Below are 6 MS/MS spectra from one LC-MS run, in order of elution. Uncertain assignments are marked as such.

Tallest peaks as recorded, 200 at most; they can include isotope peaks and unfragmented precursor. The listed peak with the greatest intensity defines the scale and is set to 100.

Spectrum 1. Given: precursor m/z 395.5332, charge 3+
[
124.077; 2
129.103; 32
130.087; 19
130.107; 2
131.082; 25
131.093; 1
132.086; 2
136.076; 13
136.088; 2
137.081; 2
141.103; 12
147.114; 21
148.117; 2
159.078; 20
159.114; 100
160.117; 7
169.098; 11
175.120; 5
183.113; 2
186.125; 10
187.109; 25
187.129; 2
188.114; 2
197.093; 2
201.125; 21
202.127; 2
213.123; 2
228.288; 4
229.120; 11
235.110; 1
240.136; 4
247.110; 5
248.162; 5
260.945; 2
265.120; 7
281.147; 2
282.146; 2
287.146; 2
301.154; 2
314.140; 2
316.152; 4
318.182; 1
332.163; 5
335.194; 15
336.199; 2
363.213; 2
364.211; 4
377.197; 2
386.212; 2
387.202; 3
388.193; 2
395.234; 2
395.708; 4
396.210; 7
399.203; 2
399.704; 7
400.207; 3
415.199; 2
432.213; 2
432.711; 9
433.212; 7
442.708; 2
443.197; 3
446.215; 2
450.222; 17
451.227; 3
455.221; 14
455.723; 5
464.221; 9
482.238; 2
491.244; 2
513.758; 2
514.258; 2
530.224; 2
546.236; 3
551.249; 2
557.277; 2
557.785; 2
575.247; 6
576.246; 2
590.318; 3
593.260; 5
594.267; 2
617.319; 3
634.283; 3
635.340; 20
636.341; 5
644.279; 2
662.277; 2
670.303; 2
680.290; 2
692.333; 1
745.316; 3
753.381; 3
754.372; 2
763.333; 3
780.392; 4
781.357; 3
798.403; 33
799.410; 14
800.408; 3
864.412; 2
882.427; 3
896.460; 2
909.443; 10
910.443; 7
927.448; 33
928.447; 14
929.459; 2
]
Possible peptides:
- ASVEYK(+57.02)DSTK (90%)
Calculated mass: 1183.5721 Da
Share of listed intensity explained: 76%
Bonds covered: 9 of 9
Fragment ions: y1 147.114; y2 248.162; y3 335.194; y4 450.222; y5 635.340; y6 798.403; y6²⁺ 399.704; y7 927.448; y7²⁺ 464.221; y8²⁺ 513.758; y9²⁺ 557.277; b2 159.078; y1-H2O 129.103; y1-NH3 130.087; y4-H2O 432.213; y6-H2O 780.392; y7-H2O 909.443; y7-H2O²⁺ 455.221; b3-H2O 240.136; a2 131.082; int. SV-CO 159.114; int. SV-H2O 169.098; int. SV 187.109; int. VE-CO 201.125; int. VE 229.120; int. K(+57.02)D 301.154; int. SVE 316.152; int. YK(+57.02)DS 551.249; int. EYK(+57.02)D 593.260; immonium Y 136.076; y1-H2O 13C 130.107; a2 13C 132.086; immonium Y 13C 137.081; y1 13C 148.117; int. SV-CO 13C 160.117; int. SV 13C 188.114; int. VE-CO 13C 202.127; y3 13C 336.199; y6²⁺ 13C 400.207; y4 13C 451.227; y7-H2O²⁺ 13C 455.723; y8²⁺ 13C 514.258; int. EYK(+57.02)D 13C 594.267; y5 13C 636.341; y6 13C 799.410; y6 13C2 800.408; y7-H2O 13C 910.443; y7 13C 928.447

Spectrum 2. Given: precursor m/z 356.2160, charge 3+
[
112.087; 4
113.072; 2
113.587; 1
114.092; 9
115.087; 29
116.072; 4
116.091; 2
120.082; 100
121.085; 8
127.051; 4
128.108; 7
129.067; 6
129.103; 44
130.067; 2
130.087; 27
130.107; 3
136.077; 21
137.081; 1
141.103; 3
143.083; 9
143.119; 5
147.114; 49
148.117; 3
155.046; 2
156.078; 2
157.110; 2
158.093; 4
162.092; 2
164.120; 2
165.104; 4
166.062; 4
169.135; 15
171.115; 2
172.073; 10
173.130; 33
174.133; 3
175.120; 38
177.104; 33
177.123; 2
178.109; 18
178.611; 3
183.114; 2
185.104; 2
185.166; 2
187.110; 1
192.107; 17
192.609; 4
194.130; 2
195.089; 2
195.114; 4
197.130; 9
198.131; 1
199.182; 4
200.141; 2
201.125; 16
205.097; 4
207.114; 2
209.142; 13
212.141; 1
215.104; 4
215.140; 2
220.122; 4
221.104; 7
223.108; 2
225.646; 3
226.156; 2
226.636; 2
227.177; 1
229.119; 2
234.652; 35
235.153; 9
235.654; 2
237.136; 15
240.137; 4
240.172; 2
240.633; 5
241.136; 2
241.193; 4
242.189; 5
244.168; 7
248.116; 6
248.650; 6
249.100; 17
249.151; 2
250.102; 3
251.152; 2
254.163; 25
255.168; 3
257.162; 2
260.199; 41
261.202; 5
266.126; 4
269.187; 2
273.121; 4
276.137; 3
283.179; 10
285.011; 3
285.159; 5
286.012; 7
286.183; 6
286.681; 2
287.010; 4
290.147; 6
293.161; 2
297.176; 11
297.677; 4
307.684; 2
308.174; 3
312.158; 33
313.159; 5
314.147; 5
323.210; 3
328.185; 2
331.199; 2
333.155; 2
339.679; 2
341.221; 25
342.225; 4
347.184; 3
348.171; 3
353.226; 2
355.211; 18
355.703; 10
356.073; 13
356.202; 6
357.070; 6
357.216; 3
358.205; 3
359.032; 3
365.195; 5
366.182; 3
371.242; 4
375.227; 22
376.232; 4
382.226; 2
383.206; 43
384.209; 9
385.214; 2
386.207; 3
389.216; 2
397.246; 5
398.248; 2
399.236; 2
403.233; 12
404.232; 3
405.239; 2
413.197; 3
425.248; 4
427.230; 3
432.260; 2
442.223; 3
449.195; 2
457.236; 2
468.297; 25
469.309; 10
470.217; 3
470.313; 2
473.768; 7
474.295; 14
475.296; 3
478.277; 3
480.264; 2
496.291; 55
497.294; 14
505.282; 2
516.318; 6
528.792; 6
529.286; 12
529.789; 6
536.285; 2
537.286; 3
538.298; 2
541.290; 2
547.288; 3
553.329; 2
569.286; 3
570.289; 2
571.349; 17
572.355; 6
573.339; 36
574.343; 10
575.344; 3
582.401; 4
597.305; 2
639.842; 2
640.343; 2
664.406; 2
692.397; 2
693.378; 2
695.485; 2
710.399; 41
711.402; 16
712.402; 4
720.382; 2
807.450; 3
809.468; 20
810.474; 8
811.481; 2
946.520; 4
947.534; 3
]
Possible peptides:
- PRELPVDLK (99%)
Calculated mass: 1065.6182 Da
Share of listed intensity explained: 34%
Bonds covered: 7 of 8
Fragment ions: y1 147.114; y2 260.199; y3 375.227; y4 474.295; y5 571.349; b2 254.163; b3 383.206; b3²⁺ 192.107; b4 496.291; b4²⁺ 248.650; b5²⁺ 297.176; y1-H2O 129.103; y1-NH3 130.087; y2-H2O 242.189; y3-H2O 357.216; b2-NH3 237.136; b3-H2O 365.195; b3-NH3 366.182; b4-H2O 478.277; b4-NH3²⁺ 240.137; a4 468.297; int. PVD 312.158; int. REL 399.236; immonium R-NH3 112.087; y1-H2O 13C 130.107; y1 13C 148.117; b3²⁺ 13C 192.609; b4²⁺ 13C 249.151; b2 13C 255.168; y2 13C 261.202; b5²⁺ 13C 297.677; int. PVD 13C 313.159; y3 13C 376.232; b3 13C 384.209; b3 13C2 385.214; y4 13C 475.296; b4 13C 497.294; y5 13C 572.355

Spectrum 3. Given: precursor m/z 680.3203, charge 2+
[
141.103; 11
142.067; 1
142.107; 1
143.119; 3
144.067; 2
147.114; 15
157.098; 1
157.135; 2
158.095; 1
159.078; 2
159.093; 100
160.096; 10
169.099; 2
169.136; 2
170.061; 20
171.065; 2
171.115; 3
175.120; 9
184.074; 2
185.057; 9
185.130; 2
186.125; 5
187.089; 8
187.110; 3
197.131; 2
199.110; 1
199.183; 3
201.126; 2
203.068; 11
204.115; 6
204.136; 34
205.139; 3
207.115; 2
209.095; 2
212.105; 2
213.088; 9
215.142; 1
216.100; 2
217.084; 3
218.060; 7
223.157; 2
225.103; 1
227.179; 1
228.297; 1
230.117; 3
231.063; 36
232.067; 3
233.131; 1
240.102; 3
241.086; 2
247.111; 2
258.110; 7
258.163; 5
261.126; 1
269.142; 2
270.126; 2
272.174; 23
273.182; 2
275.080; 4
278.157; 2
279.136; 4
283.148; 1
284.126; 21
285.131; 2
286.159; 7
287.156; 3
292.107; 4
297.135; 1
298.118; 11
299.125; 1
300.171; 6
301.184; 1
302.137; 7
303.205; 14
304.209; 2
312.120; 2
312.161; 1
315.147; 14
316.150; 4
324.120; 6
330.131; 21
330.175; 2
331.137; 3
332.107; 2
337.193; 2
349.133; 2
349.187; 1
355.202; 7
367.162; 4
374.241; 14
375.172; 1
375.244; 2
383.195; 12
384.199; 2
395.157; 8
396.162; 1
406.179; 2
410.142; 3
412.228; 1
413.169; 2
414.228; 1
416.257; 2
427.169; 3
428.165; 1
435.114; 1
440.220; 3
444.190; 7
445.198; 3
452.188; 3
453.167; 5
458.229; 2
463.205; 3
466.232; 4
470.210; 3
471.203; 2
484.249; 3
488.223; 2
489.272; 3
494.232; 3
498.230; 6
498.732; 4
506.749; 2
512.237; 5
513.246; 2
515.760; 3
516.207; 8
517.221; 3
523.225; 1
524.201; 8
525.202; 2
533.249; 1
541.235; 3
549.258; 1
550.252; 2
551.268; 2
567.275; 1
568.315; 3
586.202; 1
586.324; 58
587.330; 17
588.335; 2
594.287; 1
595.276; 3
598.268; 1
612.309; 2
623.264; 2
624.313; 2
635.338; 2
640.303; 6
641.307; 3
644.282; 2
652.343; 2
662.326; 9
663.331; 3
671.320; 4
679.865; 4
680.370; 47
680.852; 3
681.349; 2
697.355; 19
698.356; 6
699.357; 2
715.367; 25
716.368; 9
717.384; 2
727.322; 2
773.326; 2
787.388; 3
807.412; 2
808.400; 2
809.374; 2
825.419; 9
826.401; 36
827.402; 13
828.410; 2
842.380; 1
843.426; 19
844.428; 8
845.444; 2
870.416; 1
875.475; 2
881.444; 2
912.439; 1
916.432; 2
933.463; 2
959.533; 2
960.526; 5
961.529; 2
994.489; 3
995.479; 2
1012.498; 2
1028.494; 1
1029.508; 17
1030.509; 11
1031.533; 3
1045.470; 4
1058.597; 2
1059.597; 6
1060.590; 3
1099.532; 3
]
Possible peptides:
- DDVWQEPDAVGK isolated at M+1 (99%)
Calculated mass: 1357.6150 Da
Share of listed intensity explained: 57%
Bonds covered: 10 of 11
Fragment ions: y1 147.114; y2 204.136; y3 303.205; y4 374.241; y5 489.272; y6 586.324; y7 715.367; y8 843.426; y9 1029.508; b2 231.063; b3 330.131; y2-H2O 186.125; y2-NH3 187.110; y6-H2O 568.315; y7-H2O 697.355; y8-H2O 825.419; y8-NH3 826.401; y9-NH3²⁺ 506.749; b3-H2O 312.120; a2 203.068; a3 302.137; int. AV-CO 143.119; int. VG 157.098; int. AV 171.115; int. PD 213.088; int. QE-CO 230.117; int. QE-H2O 240.102; int. QE 258.110; int. VW-CO 258.163; int. PDA 284.126; int. VW 286.159; int. WQ 315.147; int. PDAV 383.195; int. EPDA 413.169; int. PDAVG 440.220; int. WQE 444.190; immonium W 159.093; immonium W 13C 160.096; y2 13C 205.139; b2 13C 232.067; int. PDA 13C 285.131; y3 13C 304.209; int. WQ 13C 316.150; b3 13C 331.137; y4 13C 375.244; int. PDAV 13C 384.199; int. WQE 13C 445.198; y6 13C 587.330; y6 13C2 588.335; y7-H2O 13C 698.356; y7-H2O 13C2 699.357; y7 13C 716.368; y8-NH3 13C 827.402; y8-NH3 13C2 828.410; y8 13C 844.428; y9 13C 1030.509

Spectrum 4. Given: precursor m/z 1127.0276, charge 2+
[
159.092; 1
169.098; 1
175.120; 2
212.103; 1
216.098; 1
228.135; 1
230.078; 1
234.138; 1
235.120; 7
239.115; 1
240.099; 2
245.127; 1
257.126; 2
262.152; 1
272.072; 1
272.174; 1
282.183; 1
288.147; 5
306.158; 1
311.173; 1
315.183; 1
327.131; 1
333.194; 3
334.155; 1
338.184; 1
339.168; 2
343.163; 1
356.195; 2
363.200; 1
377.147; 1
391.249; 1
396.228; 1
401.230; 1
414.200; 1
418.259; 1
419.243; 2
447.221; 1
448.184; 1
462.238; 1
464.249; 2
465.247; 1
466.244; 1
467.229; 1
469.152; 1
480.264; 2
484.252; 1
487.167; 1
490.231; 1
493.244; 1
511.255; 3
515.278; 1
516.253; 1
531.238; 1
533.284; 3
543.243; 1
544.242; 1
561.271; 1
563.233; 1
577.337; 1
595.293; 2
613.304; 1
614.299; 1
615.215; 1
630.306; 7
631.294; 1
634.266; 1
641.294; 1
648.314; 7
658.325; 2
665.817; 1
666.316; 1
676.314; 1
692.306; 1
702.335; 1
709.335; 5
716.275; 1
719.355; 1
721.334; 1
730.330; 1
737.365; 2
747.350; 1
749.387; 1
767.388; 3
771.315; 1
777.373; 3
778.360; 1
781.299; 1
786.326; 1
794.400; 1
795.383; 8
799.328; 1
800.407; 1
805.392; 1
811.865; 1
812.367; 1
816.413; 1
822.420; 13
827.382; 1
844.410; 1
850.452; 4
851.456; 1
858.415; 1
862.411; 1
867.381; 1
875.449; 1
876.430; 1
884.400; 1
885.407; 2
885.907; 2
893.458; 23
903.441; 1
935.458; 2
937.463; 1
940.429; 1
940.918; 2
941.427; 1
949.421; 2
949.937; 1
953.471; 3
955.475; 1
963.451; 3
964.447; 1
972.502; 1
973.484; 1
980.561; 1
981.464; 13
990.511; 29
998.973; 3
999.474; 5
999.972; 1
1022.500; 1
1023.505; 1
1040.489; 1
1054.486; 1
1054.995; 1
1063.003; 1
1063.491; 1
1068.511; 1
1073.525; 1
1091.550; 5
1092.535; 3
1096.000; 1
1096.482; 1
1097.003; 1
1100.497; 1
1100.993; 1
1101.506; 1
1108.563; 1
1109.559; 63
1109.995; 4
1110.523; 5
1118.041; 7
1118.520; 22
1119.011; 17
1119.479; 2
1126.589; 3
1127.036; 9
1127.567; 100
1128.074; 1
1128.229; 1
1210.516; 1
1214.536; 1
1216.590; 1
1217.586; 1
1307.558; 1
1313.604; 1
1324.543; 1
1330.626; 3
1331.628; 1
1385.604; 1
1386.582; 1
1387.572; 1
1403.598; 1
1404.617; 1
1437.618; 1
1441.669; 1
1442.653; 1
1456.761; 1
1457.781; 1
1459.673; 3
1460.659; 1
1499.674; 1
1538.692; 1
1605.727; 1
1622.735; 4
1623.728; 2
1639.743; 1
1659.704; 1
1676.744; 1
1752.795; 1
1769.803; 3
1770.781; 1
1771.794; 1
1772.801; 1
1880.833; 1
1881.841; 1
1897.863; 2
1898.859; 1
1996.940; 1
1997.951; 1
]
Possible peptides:
- QQVQFYENH(+57.02)GDIC(+57.02)ITTSR (65%)
- QQVQFYENHGD(+57.02)IC(+57.02)ITTSR (10%)
- none of these (25%)
Same sequence; the site is what is uncertain.
Fragment ions (first sequence): y1 175.120; y2 262.152; y3 363.200; y4 464.249; y5 577.337; y6 737.365; y7 850.452; y9 1022.500; y10 1216.590; y11 1330.626; y11²⁺ 665.817; y12 1459.673; y12²⁺ 730.330; y13 1622.735; y13²⁺ 811.865; y14 1769.803; y14²⁺ 885.407; y15 1897.863; y16 1996.940; y16²⁺ 998.973; y17²⁺ 1063.003; b2 257.126; b3 356.195; b4 484.252; b11 1403.598; b13 1676.744; y2-NH3 245.127; y4-NH3 447.221; y6-H2O 719.355; y11-NH3 1313.604; y12-H2O 1441.669; y12-NH3 1442.653; y12-H2O²⁺ 721.334; y13-NH3 1605.727; y14-NH3 1752.795; y15-NH3 1880.833; y15-H2O²⁺ 940.429; y15-NH3²⁺ 940.918; y17-NH3²⁺ 1054.486; b2-H2O 239.115; b2-NH3 240.099; b3-H2O 338.184; b3-NH3 339.168; b4-H2O 466.244; b4-NH3 467.229; b5-NH3 614.299; b6-NH3 777.373; b9-NH3 1214.536; b11-H2O 1385.604; b11-NH3 1386.582; b12-NH3 1499.674; b13-NH3 1659.704; p-NH3²⁺ 1118.520; p²⁺ 1127.036; y11²⁺ 13C 666.316; y13²⁺ 13C 812.367; y7 13C 851.456; y14²⁺ 13C 885.907; y15-NH3²⁺ 13C 941.427; y16²⁺ 13C 999.474; y16²⁺ 13C2 999.972; y9 13C 1023.505; y17-NH3²⁺ 13C 1054.995; y10 13C 1217.586; y11 13C 1331.628; y13 13C 1623.728; y15-NH3 13C 1881.841; y15 13C 1898.859; y16 13C 1997.951

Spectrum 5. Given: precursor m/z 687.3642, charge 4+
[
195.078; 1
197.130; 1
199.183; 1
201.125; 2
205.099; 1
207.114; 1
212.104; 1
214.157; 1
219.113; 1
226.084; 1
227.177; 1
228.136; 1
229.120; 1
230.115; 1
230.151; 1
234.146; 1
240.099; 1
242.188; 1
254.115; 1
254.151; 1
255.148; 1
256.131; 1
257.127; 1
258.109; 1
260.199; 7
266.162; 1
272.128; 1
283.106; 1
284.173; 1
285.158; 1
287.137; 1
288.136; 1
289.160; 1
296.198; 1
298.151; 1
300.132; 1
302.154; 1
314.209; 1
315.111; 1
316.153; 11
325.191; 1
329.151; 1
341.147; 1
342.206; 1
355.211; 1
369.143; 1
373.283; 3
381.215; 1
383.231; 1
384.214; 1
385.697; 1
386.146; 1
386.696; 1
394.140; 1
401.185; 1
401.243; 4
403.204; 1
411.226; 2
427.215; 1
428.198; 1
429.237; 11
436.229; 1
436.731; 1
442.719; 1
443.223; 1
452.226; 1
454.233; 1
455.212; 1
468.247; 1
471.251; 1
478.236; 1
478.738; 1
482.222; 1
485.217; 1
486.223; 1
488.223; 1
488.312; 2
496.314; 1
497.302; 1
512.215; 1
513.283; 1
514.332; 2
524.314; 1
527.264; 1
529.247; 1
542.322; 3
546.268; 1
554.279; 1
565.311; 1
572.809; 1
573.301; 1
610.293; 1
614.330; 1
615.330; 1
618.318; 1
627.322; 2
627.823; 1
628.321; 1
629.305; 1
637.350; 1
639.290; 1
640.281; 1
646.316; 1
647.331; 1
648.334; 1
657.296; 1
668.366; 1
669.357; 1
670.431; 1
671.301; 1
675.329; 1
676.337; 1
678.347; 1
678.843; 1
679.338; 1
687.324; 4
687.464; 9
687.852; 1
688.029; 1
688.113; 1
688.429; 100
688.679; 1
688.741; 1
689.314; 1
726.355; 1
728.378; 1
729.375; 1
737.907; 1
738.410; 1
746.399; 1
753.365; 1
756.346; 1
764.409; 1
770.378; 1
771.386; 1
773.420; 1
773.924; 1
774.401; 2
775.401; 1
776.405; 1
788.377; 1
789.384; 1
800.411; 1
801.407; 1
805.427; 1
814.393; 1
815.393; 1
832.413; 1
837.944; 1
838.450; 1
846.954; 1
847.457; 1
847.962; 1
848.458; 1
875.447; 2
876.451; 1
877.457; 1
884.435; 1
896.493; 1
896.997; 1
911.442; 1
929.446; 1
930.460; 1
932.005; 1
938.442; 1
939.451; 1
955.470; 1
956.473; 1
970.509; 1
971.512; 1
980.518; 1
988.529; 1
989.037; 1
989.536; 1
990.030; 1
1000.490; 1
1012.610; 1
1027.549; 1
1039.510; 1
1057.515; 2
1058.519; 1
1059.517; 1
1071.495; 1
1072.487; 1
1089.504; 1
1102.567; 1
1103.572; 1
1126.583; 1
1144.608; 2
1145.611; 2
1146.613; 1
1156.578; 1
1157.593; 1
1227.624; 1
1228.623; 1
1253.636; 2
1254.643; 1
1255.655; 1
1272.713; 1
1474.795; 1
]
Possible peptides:
- TQGNQQINAVFATTKPEIHSLSFSK (90%)
Calculated mass: 2745.4086 Da
Share of listed intensity explained: 9%
Bonds covered: 18 of 24
Fragment ions: y2 234.146; y3 381.215; y4 468.247; y6 668.366; y7 805.427; y10 1144.608; y10²⁺ 572.809; y11 1272.713; y13 1474.795; y13²⁺ 737.907; y14²⁺ 773.420; y15²⁺ 846.954; y16²⁺ 896.493; y17²⁺ 932.005; y18²⁺ 989.037; b2 230.115; b3 287.137; b4 401.185; b5 529.247; b6 657.296; b7 770.378; b8 884.435; b9 955.470; y10-H2O 1126.583; y14-H2O²⁺ 764.409; y15-H2O²⁺ 837.944; y18-NH3²⁺ 980.518; b2-H2O 212.104; b5-NH3 512.215; b6-H2O 639.290; b6-NH3 640.281; b7-NH3 753.365; b9-NH3 938.442; a6 629.305; y13²⁺ 13C 738.410; b7 13C 771.386; y14²⁺ 13C 773.924; y15-H2O²⁺ 13C 838.450; y15²⁺ 13C 847.457; y15²⁺ 13C2 847.962; y15²⁺ 13C3 848.458; y16²⁺ 13C 896.997; b9-NH3 13C 939.451; b9 13C 956.473; y18²⁺ 13C 989.536; y18²⁺ 13C2 990.030; y10 13C 1145.611; y10 13C2 1146.613

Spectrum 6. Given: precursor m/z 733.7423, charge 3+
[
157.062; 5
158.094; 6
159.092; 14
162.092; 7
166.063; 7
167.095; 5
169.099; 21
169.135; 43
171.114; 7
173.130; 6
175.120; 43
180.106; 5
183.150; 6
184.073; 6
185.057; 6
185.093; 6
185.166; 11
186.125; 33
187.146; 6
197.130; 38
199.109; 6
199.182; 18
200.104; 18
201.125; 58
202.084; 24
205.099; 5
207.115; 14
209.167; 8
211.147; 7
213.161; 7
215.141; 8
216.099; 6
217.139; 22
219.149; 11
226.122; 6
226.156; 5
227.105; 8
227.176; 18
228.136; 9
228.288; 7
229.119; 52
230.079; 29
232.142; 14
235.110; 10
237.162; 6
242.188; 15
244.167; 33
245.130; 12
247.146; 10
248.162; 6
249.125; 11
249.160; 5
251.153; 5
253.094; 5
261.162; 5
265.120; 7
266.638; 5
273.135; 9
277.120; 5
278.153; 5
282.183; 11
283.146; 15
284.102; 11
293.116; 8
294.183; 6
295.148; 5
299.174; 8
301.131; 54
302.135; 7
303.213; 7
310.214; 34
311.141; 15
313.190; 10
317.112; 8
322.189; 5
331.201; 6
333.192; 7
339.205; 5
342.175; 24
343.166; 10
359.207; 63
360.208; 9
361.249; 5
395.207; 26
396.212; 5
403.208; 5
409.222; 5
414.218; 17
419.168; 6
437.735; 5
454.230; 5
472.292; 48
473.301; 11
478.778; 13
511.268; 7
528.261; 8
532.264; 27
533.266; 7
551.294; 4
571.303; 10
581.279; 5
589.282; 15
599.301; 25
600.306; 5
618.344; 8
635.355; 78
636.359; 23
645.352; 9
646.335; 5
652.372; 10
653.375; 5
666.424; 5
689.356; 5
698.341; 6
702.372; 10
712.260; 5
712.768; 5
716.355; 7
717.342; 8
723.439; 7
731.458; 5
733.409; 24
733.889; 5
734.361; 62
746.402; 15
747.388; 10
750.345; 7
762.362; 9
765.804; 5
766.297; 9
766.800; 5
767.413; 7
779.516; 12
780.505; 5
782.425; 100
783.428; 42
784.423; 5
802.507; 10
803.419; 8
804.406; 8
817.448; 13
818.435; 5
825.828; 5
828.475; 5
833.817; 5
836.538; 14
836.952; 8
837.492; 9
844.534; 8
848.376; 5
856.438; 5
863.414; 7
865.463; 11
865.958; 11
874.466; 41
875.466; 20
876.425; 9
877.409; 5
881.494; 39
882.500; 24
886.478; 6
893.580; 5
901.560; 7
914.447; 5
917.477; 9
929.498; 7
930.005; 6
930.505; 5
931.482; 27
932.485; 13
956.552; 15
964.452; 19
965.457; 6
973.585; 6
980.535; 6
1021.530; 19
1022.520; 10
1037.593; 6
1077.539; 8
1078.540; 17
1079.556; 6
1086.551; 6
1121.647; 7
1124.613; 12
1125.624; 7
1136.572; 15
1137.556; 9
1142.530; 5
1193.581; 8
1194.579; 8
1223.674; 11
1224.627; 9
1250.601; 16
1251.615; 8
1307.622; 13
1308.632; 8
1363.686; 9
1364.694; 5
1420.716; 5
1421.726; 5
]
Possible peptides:
- DLLK(+57.02)PVLLNDFGATLHYGR (70%)
- none of these (30%)
Fragment ions: y1 175.120; y2 232.142; y3 395.207; y4 532.264; y4²⁺ 266.638; y5 645.352; y6 746.402; y7 817.448; y7²⁺ 409.222; y8 874.466; y8²⁺ 437.735; y9 1021.530; y9²⁺ 511.268; y10 1136.572; y11 1250.601; y12 1363.686; y15²⁺ 836.952; y16²⁺ 929.498; b2 229.119; b6 723.439; b7 836.538; y1-NH3 158.094; y8-H2O 856.438; a2 201.125; int. PVL 310.214; int. LND 343.166; int. LHY 414.218; int. PVLLND 652.372; y3 13C 396.212; y4 13C 533.266; int. PVLLND 13C 653.375; y8 13C 875.466; y16²⁺ 13C 930.005; y16²⁺ 13C2 930.505; y11 13C 1251.615; y12 13C 1364.694

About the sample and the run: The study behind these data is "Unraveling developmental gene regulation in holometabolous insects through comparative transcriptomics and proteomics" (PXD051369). The origin of the sample is Bombyx mori. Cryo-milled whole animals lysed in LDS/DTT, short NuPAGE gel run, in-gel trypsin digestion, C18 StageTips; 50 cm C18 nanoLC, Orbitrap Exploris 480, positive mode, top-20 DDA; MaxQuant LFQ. The sample: material: whole animal; time: egg, freshly laid (white); stage: egg. Proteolysis was carried out with trypsin. The instrument was Orbitrap Exploris 480, and the fragmentation method was HCD.